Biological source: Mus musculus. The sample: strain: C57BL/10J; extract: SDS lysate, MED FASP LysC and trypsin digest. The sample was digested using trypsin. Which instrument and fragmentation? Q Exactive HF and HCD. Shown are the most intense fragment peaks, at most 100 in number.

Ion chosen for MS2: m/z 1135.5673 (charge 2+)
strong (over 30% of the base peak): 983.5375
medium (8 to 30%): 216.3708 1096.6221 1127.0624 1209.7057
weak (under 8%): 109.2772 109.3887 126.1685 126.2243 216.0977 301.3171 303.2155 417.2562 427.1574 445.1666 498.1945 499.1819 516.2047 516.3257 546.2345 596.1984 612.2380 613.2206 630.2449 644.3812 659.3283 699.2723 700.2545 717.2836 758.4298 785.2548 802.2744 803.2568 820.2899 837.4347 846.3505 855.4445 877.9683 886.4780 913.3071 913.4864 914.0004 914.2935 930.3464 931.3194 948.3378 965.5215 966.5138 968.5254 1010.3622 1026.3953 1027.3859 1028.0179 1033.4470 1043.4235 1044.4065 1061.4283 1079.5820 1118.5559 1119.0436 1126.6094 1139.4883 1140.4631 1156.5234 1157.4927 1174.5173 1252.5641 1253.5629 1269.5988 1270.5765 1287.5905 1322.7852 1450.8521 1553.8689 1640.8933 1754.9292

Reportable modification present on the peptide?
No, there is none to report.

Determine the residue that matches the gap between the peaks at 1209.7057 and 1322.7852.
The gap comes to 113.0795. The residue that fits is leucine or isoleucine (L/I), residue mass 113.0841.

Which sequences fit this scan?
NTNDANSCQIIIPQNQVNRK
How sure: 99%

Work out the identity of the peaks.
216.0977 = b2, 303.2155 = y2, 417.2562 = y3, 427.1574 = b4-H2O, 445.1666 = b4, 498.1945 = b5-H2O, 499.1819 = b5-NH3, 516.2047 = b5, 516.3257 = y4, 612.2380 = b6-H2O, 613.2206 = b6-NH3, 630.2449 = b6, 644.3812 = y5, 699.2723 = b7-H2O, 700.2545 = b7-NH3, 717.2836 = b7, 758.4298 = y6, 802.2744 = b8-H2O, 803.2568 = b8-NH3, 820.2899 = b8, 877.9683 = y15^2, 886.4780 = y7, 913.4864 = y16^2, 930.3464 = b9-H2O, 931.3194 = b9-NH3, 948.3378 = b9, 966.5138 = y8-NH3, 983.5375 = y8, 1028.0179 = y18^2, 1043.4235 = b10-H2O, 1044.4065 = b10-NH3, 1061.4283 = b10, 1079.5820 = y9-NH3, 1096.6221 = y9, 1127.0624 = precursor-NH3^2, 1157.4927 = b11-NH3, 1174.5173 = b11, 1209.7057 = y10, 1269.5988 = b12-H2O, 1270.5765 = b12-NH3, 1287.5905 = b12, 1322.7852 = y11, 1450.8521 = y12, 1553.8689 = y13, 1640.8933 = y14, 1754.9292 = y15

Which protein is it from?
Rab GDP dissociation inhibitor alpha (Gdi1, P50396), residues 310 to 329 (shared; other genes: 1).